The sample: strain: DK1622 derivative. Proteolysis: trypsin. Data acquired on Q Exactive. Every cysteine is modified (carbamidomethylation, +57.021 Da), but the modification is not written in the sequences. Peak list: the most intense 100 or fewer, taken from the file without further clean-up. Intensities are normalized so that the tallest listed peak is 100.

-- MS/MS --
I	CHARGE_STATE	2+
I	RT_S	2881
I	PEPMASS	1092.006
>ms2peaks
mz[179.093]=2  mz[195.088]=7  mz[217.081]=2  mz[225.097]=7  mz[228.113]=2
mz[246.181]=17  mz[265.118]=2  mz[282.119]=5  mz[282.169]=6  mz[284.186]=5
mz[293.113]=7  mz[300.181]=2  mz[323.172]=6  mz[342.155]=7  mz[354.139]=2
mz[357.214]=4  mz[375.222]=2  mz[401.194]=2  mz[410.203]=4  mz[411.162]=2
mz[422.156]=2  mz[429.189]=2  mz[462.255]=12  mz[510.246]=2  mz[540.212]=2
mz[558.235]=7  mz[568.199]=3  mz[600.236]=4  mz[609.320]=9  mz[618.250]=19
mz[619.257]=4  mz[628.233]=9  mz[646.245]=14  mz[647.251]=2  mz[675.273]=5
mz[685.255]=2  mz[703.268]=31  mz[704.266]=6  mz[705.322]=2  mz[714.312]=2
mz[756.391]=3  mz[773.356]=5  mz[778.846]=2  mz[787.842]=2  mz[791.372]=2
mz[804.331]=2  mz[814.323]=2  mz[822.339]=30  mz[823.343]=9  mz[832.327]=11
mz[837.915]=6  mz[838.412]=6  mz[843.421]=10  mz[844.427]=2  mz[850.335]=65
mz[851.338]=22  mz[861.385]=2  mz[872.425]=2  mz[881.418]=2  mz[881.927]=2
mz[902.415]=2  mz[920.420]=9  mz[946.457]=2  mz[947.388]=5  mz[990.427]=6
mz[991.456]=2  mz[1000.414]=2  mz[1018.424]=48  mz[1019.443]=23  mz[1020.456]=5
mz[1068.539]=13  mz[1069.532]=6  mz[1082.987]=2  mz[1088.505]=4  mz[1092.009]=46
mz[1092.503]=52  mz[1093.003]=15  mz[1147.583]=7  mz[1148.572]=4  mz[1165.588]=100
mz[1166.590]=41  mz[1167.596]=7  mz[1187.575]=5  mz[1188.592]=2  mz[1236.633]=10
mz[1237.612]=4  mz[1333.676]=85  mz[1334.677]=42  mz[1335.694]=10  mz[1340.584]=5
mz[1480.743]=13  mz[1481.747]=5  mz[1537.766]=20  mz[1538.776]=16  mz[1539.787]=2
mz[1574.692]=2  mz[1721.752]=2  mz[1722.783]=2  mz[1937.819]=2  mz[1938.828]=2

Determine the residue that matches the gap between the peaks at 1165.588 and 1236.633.
Observed difference: 71.045. Matching residue: alanine (A). Residue mass: 71.037.

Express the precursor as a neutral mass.
The expression (m/z − 1.00728) × 2 evaluates to 2181.997 Da.

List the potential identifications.
YEESHGFPAPPQSFFSEVK, 99%

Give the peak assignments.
[(195.088, "int(HG)"), (217.081, "int(ES)"), (225.097, "int(SH)"), (246.181, "y2"), (265.118, "a2"), (282.119, "int(SHG)"), (293.113, "b2"), (323.172, "int(PPQ)"), (342.155, "int(HGF)"), (354.139, "int(ESH)"), (357.214, "y3-H2O"), (375.222, "y3"), (410.203, "int(PPQS)"), (411.162, "int(ESHG)"), (422.156, "b3"), (429.189, "int(SHGF)"), (462.255, "y4"), (558.235, "b10^2+"), (609.320, "y5"), (618.250, "a5"), (619.257, "a5 13C"), (628.233, "b5-H2O"), (646.245, "b5"), (647.251, "b5 13C"), (675.273, "a6"), (685.255, "b6-H2O"), (703.268, "b6"), (704.266, "b6 13C"), (714.312, "b13^2+"), (756.391, "y6"), (778.846, "b14-H2O^2+"), (787.842, "b14^2+"), (822.339, "a7"), (823.343, "a7 13C"), (832.327, "b7-H2O"), (837.915, "y15^2+"), (838.412, "y15^2+ 13C"), (843.421, "y7"), (844.427, "y7 13C"), (850.335, "b7"), (851.338, "b7 13C"), (861.385, "b15^2+"), (872.425, "y16-H2O^2+"), (947.388, "b8"), (990.427, "a9"), (1000.414, "b9-H2O"), (1018.424, "b9"), (1068.539, "y9"), (1082.987, "p-H2O^2+"), (1092.009, "p^2+"), (1092.503, "p^2+ 13C"), (1093.003, "p^2+ 13C2"), (1147.583, "y10-H2O"), (1148.572, "y10-NH3"), (1165.588, "y10"), (1166.590, "y10 13C"), (1167.596, "y10 13C2"), (1236.633, "y11"), (1333.676, "y12"), (1334.677, "y12 13C"), (1340.584, "b12"), (1480.743, "y13"), (1481.747, "y13 13C"), (1537.766, "y14"), (1538.776, "y14 13C"), (1539.787, "y14 13C2"), (1574.692, "b14"), (1721.752, "b15"), (1937.819, "b17"), (1938.828, "b17 13C")]

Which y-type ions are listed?
y2, y3, y4, y5, y6, y7, y9, y10, y11, y12, y13, y14 and y15.